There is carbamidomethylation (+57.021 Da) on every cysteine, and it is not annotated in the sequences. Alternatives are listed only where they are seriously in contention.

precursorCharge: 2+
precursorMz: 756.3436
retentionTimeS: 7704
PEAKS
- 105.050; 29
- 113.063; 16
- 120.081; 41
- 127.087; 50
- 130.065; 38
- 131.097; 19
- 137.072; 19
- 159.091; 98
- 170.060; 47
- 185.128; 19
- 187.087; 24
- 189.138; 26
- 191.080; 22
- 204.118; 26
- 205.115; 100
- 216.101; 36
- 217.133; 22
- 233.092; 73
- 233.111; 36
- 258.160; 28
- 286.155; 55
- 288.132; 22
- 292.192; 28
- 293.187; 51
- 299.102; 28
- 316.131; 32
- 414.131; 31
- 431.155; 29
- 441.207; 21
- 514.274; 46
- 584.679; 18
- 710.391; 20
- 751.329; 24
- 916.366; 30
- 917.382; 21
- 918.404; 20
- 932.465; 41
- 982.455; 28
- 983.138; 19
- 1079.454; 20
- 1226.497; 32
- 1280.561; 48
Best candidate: WEDVGNQLEHEGV
Conf.: 0.90
PTMs: none
Intensity explained: 16%
Bond coverage: 4 of 12
From protein: Uncharacterized protein (LOC112277892, A9T3H9)
Location: 401-413
Taxon: Physcomitrium patens
Peptide ends: one end was not made by the enzyme
Residues the ladder does not order: W1-E2, G5-E9, H10-V13
Fragment annotation: Imm-W at 159.09, b2 at 316.13, b3 at 431.16, y9 at 982.46, a2 at 288.13, y4 at 441.21

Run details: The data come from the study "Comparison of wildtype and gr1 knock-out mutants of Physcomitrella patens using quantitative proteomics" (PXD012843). The specimen is from Physcomitrium patens. Conditions of this sample: material: protonema; treatment: low light; mixed genotypes: wild type background (plastid roGFP2 sensor line) and gr1 knockout. The digest was prepared with trypsin. The peptide ions were fragmented by HCD; the mass spectrometer was Q Exactive.